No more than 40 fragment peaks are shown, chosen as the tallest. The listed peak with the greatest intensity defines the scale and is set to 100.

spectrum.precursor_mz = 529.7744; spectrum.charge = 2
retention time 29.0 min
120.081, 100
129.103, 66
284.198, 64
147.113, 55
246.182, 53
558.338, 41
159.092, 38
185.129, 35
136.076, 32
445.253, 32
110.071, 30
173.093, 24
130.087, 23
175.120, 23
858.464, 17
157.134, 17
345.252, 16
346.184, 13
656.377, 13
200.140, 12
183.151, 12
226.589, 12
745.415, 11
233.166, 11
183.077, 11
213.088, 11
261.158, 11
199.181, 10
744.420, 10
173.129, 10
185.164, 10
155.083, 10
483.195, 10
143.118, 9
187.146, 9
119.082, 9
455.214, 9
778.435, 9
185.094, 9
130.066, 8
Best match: EAGGWIVNGR
Assignment confidence: confident
PTMs: none; Formula: C46H71N15O14; Share of listed intensity explained: 24%; Bonds covered: 6 of 9
Assignments:
120.081, 100 "?"
129.103, 66 "?"
284.198, 64 "?"
147.113, 55 "?"
246.182, 53 "?"
558.338, 41 "y5"
159.092, 38 "imm(W)"
185.129, 35 "?"
136.076, 32 "?"
445.253, 32 "y4"
110.071, 30 "?"
173.093, 24 "a2"
130.087, 23 "?"
175.120, 23 "y1"
858.464, 17 "y8"
157.134, 17 "?"
345.252, 16 "?"
346.184, 13 "y3"
656.377, 13 "?"
200.140, 12 "?"
183.151, 12 "?"
226.589, 12 "?"
745.415, 11 "?"
233.166, 11 "?"
183.077, 11 "b2-H2O"
213.088, 11 "?"
261.158, 11 "?"
199.181, 10 "?"
744.420, 10 "y6"
173.129, 10 "?"
185.164, 10 "?"
155.083, 10 "?"
483.195, 10 "b5-H2O"
143.118, 9 "?"
187.146, 9 "?"
119.082, 9 "?"
455.214, 9 "?"
778.435, 9 "?"
185.094, 9 "?"
130.066, 8 "?"

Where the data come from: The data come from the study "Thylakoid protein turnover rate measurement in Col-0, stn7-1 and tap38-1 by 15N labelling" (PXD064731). The origin of the sample is Arabidopsis thaliana. Sample conditions: strain: Col-0; genotype: wild type; treatment: 15N metabolic labelling. The proteins had been digested by trypsin. Fragmentation: HCD; instrument: Orbitrap Exploris 240.